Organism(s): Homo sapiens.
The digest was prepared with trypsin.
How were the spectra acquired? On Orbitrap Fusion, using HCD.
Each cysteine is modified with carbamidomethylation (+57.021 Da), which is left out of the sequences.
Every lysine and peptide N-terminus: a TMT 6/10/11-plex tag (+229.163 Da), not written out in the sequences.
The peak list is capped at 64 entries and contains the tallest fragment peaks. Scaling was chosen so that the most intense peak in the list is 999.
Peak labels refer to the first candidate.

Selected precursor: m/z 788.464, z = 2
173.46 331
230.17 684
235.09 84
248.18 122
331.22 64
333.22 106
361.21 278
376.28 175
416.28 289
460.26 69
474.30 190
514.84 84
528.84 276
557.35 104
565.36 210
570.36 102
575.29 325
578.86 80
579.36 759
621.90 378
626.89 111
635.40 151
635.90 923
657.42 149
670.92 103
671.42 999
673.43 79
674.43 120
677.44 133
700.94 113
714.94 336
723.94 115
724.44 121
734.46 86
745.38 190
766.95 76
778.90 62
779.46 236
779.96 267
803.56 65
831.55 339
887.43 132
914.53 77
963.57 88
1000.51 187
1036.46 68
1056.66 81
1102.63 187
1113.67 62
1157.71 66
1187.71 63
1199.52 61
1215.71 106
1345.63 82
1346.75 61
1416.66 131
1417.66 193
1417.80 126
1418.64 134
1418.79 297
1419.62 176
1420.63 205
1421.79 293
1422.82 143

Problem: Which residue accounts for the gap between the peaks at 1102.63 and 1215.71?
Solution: The difference is 113.08, which corresponds to leucine or isoleucine (L/I), residue mass 113.08.

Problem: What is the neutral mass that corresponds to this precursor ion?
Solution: 1574.913 Da = 2 × (m/z − 1.00728).

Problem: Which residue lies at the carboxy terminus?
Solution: E (glutamate).

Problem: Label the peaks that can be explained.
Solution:
235.09 y2
745.38 y7
1102.63 y8
1215.71 y9
361.21 b1
474.30 b2
831.55 b3
1056.66 b5
528.84 b5²⁺
1157.71 b6
579.36 b6²⁺
635.90 b7²⁺
671.42 b8²⁺
714.94 b9²⁺
570.36 b6-H2O²⁺
626.89 b7-H2O²⁺
333.22 a1
803.56 a3
779.46 parent-H2O²⁺
230.17 intact tag
779.96 parent-H2O²⁺ isotope

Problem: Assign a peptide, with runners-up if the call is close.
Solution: MIKPQTLASE (confident, 99%)

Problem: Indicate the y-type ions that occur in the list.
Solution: y2, y7, y8 and y9.

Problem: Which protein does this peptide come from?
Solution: Peroxiredoxin-like 2A (PRXL2A, Q9BRX8), residues 218 to 227.

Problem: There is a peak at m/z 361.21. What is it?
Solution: At m/z 361.21: b1, corresponding to the first residue (M), charge 1+.